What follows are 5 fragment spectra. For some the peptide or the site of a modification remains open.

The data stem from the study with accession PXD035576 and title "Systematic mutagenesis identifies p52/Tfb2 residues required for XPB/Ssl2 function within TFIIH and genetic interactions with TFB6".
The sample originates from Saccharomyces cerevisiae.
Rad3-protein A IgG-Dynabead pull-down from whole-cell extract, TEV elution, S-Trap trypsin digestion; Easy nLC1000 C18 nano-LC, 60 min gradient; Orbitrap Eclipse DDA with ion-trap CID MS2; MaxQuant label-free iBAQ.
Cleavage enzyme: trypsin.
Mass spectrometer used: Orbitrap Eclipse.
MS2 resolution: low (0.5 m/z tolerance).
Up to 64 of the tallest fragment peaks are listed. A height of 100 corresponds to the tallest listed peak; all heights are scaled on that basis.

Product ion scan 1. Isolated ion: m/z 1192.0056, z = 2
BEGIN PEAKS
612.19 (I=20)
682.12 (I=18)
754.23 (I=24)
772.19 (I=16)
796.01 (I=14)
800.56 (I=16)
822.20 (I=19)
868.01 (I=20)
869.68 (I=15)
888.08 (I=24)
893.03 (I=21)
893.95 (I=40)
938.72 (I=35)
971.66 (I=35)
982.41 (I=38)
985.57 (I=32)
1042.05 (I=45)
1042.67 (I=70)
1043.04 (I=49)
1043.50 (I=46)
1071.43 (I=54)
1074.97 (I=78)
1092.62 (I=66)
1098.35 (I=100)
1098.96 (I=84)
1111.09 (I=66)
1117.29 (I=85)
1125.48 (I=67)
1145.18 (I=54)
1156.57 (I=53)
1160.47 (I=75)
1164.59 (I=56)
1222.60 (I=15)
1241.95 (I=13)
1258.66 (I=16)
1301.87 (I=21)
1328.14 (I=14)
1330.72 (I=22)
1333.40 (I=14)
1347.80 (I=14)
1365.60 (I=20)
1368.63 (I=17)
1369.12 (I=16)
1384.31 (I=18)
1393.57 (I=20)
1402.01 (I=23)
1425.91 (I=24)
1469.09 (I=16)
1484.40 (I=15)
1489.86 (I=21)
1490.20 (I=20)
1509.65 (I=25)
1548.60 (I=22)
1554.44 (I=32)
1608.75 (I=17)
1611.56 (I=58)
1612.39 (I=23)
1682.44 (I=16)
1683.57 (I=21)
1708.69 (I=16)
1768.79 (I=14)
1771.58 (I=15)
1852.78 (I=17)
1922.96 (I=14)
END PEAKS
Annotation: y5 at 612.19, y11 at 1368.63, y13 +GE at 1554.44, y14 +G at 1611.56, y15 +A at 1682.44, y17 +GL at 1852.78, y21++ at 1098.96, b9 at 772.19, b18 at 1771.58, b9-H2O at 754.23, y14 isotope at 1612.39, y15 isotope at 1683.57
Interpretation: GEGSLSGLAGGEDM(+15.99)AYMEYSTNK
How sure: favoured
Competing matches: GEGSLSGLAGGEDMAYM(+15.99)EYSTNK (outside chance)
The peaks do not settle the modification site.
Measured neutral mass: 2381.997 Da

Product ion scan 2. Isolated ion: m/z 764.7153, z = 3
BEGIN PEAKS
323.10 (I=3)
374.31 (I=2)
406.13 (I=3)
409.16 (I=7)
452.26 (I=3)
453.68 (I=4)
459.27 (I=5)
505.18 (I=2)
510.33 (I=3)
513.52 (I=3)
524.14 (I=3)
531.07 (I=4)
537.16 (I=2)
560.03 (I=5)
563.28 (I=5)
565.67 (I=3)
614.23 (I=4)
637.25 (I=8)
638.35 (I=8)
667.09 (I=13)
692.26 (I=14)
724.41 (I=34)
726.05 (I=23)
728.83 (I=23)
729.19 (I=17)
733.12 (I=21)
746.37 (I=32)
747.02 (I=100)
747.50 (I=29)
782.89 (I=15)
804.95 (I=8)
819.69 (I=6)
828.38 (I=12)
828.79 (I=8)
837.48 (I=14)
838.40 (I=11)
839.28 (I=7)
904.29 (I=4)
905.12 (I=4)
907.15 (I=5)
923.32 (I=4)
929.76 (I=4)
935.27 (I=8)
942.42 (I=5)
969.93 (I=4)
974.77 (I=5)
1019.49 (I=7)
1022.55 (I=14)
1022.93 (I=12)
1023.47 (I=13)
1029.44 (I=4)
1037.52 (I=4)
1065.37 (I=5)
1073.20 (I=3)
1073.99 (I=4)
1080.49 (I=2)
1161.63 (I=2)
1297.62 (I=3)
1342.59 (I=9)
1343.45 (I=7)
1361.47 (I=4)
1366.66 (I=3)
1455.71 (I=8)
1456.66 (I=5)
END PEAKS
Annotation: y3 +DFK at 409.16, y5 +DL at 637.25, y6 +S at 724.41, y7 +L at 837.48, y17++ at 1022.55, b4 at 459.27, b10++ at 614.23, b11 +D at 1342.59, b12 +I at 1455.71, b12++ at 728.83, b14++ +LS at 828.38, b16++ +DL at 942.42, b11 isotope at 1343.45, b12 isotope at 1456.66
Interpretation: TFPITDYFLEDILSDLDFK
How sure: secure
PTMs: none | Chemical formula: C109H158N20O34 | Bond coverage: 8 of 18 | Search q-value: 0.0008 | Measured neutral mass: 2291.124 Da | Order not shown by the fragments: T1-F2, P3-I4, T5-E10, D15-L16, D17-K19

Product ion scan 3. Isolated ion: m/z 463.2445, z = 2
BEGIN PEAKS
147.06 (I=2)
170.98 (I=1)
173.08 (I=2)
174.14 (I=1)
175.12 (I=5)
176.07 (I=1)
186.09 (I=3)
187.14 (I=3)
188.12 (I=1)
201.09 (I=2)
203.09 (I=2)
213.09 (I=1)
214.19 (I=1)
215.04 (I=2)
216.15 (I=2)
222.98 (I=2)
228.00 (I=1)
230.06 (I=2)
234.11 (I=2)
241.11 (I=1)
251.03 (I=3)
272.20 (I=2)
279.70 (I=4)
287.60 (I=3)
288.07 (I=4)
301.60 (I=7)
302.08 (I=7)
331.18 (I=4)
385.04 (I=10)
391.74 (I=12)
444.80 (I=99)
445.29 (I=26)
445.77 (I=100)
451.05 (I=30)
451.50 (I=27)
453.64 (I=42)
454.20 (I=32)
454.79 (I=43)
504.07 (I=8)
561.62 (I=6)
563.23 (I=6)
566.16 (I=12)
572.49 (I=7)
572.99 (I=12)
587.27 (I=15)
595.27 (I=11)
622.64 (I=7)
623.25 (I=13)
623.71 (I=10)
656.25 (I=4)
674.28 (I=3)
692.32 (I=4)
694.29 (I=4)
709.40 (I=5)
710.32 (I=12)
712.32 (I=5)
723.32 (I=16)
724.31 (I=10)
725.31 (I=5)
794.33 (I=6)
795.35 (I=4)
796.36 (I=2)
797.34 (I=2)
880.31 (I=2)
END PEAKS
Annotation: y5 at 595.27, y6 +Q at 723.32, y7 +A at 794.33, b2 +MA at 203.09, b3 +Q at 331.18, b6 +FIT at 692.32, b6-H2O at 674.28, a2 at 175.12, p-H2O++ at 454.20
Interpretation: MAQFITSK
How sure: uncertain
Measured neutral mass: 924.474 Da

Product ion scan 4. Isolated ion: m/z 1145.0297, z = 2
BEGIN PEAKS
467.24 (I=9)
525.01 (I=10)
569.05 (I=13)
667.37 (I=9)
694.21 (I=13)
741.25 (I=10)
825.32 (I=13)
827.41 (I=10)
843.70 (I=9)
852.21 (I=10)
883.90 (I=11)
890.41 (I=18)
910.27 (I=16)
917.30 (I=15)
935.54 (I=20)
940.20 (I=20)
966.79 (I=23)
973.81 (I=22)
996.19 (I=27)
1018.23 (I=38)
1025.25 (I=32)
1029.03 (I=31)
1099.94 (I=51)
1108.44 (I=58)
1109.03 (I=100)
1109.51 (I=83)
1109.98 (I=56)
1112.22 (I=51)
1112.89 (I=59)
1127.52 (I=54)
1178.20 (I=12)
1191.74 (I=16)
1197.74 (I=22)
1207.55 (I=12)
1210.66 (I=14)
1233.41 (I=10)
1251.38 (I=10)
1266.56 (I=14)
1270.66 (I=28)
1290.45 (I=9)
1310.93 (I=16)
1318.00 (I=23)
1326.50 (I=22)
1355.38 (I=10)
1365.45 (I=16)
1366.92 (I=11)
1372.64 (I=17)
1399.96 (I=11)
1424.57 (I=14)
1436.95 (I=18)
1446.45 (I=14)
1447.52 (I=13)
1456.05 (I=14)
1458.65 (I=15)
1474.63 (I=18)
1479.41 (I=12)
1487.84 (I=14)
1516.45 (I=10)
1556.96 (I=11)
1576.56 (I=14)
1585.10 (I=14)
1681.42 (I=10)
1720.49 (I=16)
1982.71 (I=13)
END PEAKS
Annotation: -
Interpretation: not identified
Measured neutral mass: 2288.045 Da

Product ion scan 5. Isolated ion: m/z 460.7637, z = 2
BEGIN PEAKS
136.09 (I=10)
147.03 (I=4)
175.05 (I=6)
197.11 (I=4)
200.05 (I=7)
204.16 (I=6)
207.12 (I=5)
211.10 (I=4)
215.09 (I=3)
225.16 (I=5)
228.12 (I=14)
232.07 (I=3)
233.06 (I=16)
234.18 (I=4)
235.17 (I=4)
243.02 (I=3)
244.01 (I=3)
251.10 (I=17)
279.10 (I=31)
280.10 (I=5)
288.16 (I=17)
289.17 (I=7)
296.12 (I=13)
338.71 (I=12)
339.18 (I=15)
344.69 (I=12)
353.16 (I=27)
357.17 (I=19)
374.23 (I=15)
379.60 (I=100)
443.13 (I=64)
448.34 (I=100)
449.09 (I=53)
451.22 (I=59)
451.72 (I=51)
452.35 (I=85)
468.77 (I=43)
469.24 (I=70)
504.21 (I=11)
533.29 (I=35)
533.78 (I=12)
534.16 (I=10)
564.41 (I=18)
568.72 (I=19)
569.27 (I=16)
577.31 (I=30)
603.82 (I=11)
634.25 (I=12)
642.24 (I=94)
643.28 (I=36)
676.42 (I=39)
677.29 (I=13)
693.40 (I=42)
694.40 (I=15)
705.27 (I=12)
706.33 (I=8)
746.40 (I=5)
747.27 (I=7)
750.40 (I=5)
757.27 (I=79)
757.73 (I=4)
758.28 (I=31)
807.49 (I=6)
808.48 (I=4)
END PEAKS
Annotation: y1 +R at 175.05, y2 +I at 288.16, y3 +Y at 451.22, y4 +I at 564.41, y5 +E at 693.40, y6 +N at 807.49, b2 +LN at 228.12, b3 +E at 357.17, b6 +IYI at 746.40, b2-NH3 at 211.10, b3-H2O at 339.18, a2 at 200.05, p-H2O++ at 451.72, immonium Y at 136.09, y5 isotope at 694.40, y6 isotope at 808.48
Interpretation: LNEIYIR
How sure: probable
PTMs: none | Chemical formula: C42H69N11O12 | Bond coverage: 6 of 6 | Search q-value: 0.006 | Measured neutral mass: 919.513 Da | Order not shown by the fragments: none